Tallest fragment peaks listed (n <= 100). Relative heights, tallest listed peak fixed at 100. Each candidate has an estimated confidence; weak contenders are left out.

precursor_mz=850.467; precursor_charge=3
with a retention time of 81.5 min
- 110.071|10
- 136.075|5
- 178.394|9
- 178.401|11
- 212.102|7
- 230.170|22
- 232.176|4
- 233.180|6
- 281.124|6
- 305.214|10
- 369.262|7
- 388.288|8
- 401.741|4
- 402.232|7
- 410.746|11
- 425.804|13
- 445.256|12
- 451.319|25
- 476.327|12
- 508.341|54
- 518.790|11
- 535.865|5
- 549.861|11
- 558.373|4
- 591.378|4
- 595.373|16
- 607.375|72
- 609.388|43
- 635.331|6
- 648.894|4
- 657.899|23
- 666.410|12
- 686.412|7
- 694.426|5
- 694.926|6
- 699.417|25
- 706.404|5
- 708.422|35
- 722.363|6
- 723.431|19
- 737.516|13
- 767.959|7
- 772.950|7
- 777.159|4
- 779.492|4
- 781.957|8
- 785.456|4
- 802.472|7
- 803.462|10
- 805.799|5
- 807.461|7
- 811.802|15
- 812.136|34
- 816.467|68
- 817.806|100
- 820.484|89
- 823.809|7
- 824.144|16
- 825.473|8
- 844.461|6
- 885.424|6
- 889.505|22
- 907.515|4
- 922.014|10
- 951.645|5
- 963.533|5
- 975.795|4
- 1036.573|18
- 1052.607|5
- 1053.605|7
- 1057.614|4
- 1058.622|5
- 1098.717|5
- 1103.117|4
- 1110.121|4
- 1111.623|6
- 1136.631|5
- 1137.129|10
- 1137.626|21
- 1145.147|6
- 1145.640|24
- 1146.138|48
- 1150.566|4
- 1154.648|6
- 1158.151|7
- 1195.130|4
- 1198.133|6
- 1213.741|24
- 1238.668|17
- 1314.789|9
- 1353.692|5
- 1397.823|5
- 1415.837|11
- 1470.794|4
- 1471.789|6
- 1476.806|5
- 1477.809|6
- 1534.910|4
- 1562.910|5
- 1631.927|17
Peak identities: 451.319 = y1 | 508.341 = y2 | 609.388 = y3 | 723.431 = y4 | 820.484 = y5 | 410.746 = y5++ | 737.516 = b1 | 369.262 = b1++ | 425.804 = b2++ | 951.645 = b3 | 476.327 = b3++ | 1098.717 = b4 | 549.861 = b4++ | 1213.741 = b5 | 607.375 = b5++ | 1314.789 = b6 | 657.899 = b6++ | 1415.837 = b7 | 708.422 = b7++ | 1562.910 = b8 | 781.957 = b8++ | 591.378 = y3-H2O | 706.404 = y4-NH3 | 802.472 = y5-H2O | 803.462 = y5-NH3 | 401.741 = y5-H2O++ | 402.232 = y5-NH3++ | 889.505 = y6-H3PO4 | 445.256 = y6-H3PO4++ | 1036.573 = y7-H3PO4 | 518.790 = y7-H3PO4++ | 1137.626 = y8-H3PO4 | 1238.668 = y9-H3PO4 | 1353.692 = y10-H3PO4 | 648.894 = b6-H2O++ | 1397.823 = b7-H2O | 699.417 = b7-H2O++ | 772.950 = b8-H2O++ | 1631.927 = b9-H3PO4 | 816.467 = b9-H3PO4++ | 922.014 = b11-H3PO4++ | 1534.910 = a8 | 817.806 = parent-H3PO4+++ | 844.461 = parent-H2O+++ | 212.102 = int. PN | 305.214 = tag ion
Proposed peptide: [+304.2071]-K[+304.2071]LTFDTTFS[+79.9663]PNTGK[+304.2071]
Probability: 0.99
Runners-up: nothing close
PTMs: a TMTpro tag on the N-terminus, a TMTpro tag on K1, phosphorylation on S9 and a TMTpro tag on K14; Formula: C94[13C]21H185N20[15N]6O35P; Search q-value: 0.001; From protein: Non-selective voltage-gated ion channel VDAC2 (VDAC2, P45880); Organism: Homo sapiens

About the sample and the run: The sample was obtained from Homo sapiens. Sample conditions: extract: phosphopeptide enrichment (Fe-NTA). The protease here was trypsin. Fragment spectra were generated by HCD and measured on Orbitrap Fusion Lumos.